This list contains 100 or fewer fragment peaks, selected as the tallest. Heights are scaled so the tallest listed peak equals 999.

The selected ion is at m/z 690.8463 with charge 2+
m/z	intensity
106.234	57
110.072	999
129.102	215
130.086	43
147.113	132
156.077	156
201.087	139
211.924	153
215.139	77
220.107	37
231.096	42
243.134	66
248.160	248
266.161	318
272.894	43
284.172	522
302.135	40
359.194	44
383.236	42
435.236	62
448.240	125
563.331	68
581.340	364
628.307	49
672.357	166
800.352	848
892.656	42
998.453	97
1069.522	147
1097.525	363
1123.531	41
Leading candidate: RSSPAEGDPTVHK [90%]
Precursor error: -0.9 ppm
Intensity explained: 77%
Cleavages seen: 5 of 12
Source protein: 2-oxoglutarate dehydrogenase E1 component (odhA, P23129)
Protein positions: 917-929
Measured neutral mass: 1379.678 Da
Order taken from the database: R1-E6, G7-D8, P9-T10
Peak assignments:
- 147.113: y1
- 284.172: y2
- 383.236: y3
- 581.340: y5
- 628.307: b6
- 800.352: b8
- 998.453: b10
- 1097.525: b11
- 129.102: y1-H2O
- 130.086: y1-NH3
- 266.161: y2-H2O
- 563.331: y5-H2O
- 1069.522: a11
- 201.087: internal AE
- 435.236: internal PTVH
- 110.072: imm. H

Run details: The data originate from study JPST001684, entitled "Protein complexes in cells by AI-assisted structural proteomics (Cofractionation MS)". Sample from Bacillus subtilis subsp. subtilis str. 168. The protease used was trypsin. Run on Q Exactive.